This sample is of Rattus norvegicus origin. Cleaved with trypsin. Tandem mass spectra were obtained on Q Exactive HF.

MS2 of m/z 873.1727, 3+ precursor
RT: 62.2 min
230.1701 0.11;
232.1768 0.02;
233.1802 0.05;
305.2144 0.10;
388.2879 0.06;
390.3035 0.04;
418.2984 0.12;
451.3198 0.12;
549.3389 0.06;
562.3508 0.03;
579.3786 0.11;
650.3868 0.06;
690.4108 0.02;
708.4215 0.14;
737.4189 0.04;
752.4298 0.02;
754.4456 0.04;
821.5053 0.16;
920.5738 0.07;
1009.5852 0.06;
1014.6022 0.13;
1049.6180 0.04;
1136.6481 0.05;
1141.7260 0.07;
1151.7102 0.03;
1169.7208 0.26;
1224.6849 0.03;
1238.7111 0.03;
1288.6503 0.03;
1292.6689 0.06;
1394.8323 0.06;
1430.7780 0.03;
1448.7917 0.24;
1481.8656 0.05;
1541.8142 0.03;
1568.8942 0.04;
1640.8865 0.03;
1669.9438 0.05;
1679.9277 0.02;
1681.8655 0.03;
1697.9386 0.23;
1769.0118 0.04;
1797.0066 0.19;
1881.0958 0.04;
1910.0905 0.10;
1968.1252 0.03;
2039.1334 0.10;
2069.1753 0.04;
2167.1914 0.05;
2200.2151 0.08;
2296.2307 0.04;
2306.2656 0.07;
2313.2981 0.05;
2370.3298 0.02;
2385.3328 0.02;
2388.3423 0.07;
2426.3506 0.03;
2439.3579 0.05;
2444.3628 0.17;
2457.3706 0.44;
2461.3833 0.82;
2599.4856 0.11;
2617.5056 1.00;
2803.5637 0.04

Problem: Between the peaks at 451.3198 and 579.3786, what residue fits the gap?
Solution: Gap of 128.0588 observed, consistent with residue mass 128.0586 for glutamine (Q).

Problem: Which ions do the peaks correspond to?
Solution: 451.3198 is y1 +K[TMTpro] | 579.3786 is y2 +Q | 708.4215 is y3 +E | 821.5053 is y4 +L | 920.5738 is y5 +V | 1049.6180 is y6 +E | 1136.6481 is y7 +S | 1448.7917 is y10 +PQS | 1881.0958 is y11 +K[TMTpro] | 1968.1252 is y12 +S | 2069.1753 is y13 +T | 2200.2151 is y14 +M | 418.2984 is b1 +[TMTpro]-L | 549.3389 is b2 +M | 650.3868 is b3 +T | 737.4189 is b4 +S | 1169.7208 is b5 +K[TMTpro] | 1394.8323 is b7 +PQ | 1481.8656 is b8 +S | 1568.8942 is b9 +S | 1697.9386 is b10 +E | 1797.0066 is b11 +V | 1910.0905 is b12 +L | 2039.1334 is b13 +E | 2167.1914 is b14 +Q | 562.3508 is y2-17 | 690.4108 is y3-18 | 1430.7780 is y10-18 | 1151.7102 is b5-18 | 1679.9277 is b10-18 | 390.3035 is a1 | 1141.7260 is a5 | 1669.9438 is a10 | 1769.0118 is a11 | 2617.5056 is precursor | 752.4298 is int. MTSK[TMTpro] | 305.2144 is tag ion

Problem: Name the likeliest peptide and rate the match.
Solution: [TMTpro]-LMTSK[TMTpro]PQSSEVLEQK[TMTpro]
Chance of being right: 0.99

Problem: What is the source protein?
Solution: NADH:ubiquinone oxidoreductase subunit V3 (Ndufv3, G3V644), residues 237 to 251.

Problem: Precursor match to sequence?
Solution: The theoretical value, m/z 873.1732, yields a relative error of -0.6 ppm.